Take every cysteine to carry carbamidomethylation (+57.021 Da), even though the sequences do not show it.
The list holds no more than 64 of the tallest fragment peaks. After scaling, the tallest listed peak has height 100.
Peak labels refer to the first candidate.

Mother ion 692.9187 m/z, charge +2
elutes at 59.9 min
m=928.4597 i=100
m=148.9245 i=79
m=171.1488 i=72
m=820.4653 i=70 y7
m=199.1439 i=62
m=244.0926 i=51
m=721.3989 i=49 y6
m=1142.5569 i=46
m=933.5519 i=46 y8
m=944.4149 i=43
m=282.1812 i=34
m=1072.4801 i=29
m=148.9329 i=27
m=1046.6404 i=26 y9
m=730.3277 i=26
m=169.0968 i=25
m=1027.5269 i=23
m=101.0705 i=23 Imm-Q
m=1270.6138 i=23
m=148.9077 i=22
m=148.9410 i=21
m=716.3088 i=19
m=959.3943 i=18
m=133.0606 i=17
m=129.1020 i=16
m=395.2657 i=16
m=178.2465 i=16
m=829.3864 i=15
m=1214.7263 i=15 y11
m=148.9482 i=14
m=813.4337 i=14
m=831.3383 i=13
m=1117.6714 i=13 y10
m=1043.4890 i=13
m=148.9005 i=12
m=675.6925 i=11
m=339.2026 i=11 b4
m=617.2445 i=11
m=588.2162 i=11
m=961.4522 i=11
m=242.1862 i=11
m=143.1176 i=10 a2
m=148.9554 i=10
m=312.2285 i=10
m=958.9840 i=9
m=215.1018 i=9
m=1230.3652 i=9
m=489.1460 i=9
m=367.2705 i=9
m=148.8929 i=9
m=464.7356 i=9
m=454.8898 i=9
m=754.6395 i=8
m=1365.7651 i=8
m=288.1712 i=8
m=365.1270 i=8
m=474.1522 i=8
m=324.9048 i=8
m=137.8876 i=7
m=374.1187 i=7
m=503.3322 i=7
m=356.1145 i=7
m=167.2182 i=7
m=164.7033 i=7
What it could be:
1) GIPALIVSALFQR	0.99
Modifications: none
Theoretical neutral mass: 1383.8238 Da
Matched intensity: 19%
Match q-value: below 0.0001
Neutral mass: 1383.823 Da

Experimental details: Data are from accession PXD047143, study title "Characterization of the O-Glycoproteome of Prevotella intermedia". Organism(s): Prevotella intermedia ATCC 25611 = DSM 20706. Sample conditions: strain: ATCC 25611. Digestion: trypsin. The instrument used was Orbitrap Fusion Lumos.